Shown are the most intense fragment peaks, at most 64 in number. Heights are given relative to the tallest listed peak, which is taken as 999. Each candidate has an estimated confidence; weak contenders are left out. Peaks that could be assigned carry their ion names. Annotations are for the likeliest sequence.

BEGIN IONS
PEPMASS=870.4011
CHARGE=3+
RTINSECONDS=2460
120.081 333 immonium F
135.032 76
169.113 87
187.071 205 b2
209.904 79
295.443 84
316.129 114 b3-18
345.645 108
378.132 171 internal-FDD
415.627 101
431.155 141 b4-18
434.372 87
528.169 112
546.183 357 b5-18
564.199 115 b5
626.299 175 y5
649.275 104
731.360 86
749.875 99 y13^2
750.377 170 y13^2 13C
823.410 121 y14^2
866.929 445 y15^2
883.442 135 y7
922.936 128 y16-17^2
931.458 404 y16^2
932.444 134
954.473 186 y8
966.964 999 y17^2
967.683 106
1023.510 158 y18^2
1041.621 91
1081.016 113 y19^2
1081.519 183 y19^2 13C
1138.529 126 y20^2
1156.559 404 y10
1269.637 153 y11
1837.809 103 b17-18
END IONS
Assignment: EGFDDIAESFTQICVAEKAHENR 99%
Theoretical neutral mass: 2608.1864 Da; Error: -1.9 ppm; Share of listed intensity explained: 82%; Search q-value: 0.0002; Protein match: Rubrerythrin family protein (CPZ25_016520, A0A4P9CB56); Species: Eubacterium maltosivorans; Measured neutral mass: 2608.181 Da

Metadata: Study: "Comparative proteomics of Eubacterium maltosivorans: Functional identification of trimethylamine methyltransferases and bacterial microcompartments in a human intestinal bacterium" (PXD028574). Material from Eubacterium maltosivorans was analysed. enzyme=trypsin. Mass spectrometer: Orbitrap Exploris 480. Fragmentation method: HCD.